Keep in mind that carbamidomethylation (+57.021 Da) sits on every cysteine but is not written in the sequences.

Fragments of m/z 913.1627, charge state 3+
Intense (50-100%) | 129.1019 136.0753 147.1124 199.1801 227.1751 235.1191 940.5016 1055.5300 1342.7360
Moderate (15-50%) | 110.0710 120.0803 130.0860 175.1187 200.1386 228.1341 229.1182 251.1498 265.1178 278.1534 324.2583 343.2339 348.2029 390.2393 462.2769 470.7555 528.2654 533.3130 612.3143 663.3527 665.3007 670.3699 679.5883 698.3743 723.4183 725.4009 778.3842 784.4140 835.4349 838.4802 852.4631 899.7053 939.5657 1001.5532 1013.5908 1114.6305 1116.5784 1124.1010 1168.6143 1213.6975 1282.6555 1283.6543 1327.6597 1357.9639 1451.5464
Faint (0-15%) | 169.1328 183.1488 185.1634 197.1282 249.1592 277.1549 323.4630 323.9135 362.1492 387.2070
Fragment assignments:
  110.0710 imm(H)
  129.1019 y1-H2O
  130.0860 y1-NH3
  136.0753 imm(Y)
  147.1124 y1
  199.1801 a2
  200.1386 internal LN-CO
  227.1751 b2
  228.1341 internal LN
  229.1182 internal VE
  235.1191 internal PH
  249.1592 internal IY-CO
  251.1498 internal HI
  265.1178 internal YT
  277.1549 internal IY
  278.1534 y2
  348.2029 internal PHI
  387.2070 internal AAIM
  390.2393 b3
  462.2769 y4
  470.7555 y9 2+
  528.2654 y10 2+
  533.3130 y5
  670.3699 y6
  698.3743 y13 2+
  723.4183 internal PHIYLV
  725.4009 b6
  784.4140 y7
  838.4802 b7
  940.5016 y9
  1001.5532 b8
  1055.5300 y10
  1114.6305 b9
  1124.1010 y20 2+
  1168.6143 y11
  1213.6975 b10
  1282.6555 y12
  1283.6543 y12 M+1
  1342.7360 b11
Peptide: LIYTPHIYLVELNIDGVNHAAIMK
Probability correct: 0.99
Matched intensity: 75% | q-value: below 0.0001 | Protein match: Large ribosomal subunit protein bL25 (rplY, A0A2M8TU77) | Position in protein: 57-80 | Precursor neutral mass: 2736.466 Da | Order not shown by the fragments: P5-H6, G16-V17, A21-I22

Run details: Sample: Prevotella intermedia ATCC 25611 = DSM 20706. The sample: strain: ATCC 25611. The peptides result from digestion with trypsin. Instrument: Orbitrap Fusion Lumos.